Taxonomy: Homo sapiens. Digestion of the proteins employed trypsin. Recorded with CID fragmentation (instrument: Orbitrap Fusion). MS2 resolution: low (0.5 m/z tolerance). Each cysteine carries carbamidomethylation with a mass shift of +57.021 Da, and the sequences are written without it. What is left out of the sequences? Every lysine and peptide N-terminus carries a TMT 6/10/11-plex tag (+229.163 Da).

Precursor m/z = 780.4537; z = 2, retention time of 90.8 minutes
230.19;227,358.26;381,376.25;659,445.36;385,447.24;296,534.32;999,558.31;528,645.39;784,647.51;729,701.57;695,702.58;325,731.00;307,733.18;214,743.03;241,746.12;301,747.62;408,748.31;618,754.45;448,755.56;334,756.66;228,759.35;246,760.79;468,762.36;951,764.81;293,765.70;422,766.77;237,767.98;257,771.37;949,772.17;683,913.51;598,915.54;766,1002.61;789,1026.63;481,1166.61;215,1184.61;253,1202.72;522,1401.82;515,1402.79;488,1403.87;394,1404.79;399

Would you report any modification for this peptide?
Negative.

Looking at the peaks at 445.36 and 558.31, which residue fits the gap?
The difference is 112.95, which corresponds to leucine or isoleucine (L/I), residue mass 113.08.

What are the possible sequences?
1. QSLSHMLSAK | 99%

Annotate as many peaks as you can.
* 358.26 = b1
* 376.25 = y1
* 445.36 = b2
* 447.24 = y2
* 534.32 = y3
* 558.31 = b3
* 645.39 = b4
* 647.51 = y4
* 771.37 = p-H2O^2
* 913.51 = b6
* 915.54 = y6
* 1002.61 = y7
* 1026.63 = b7
* 1166.61 = b9-H2O
* 1184.61 = b9
* 1202.72 = y9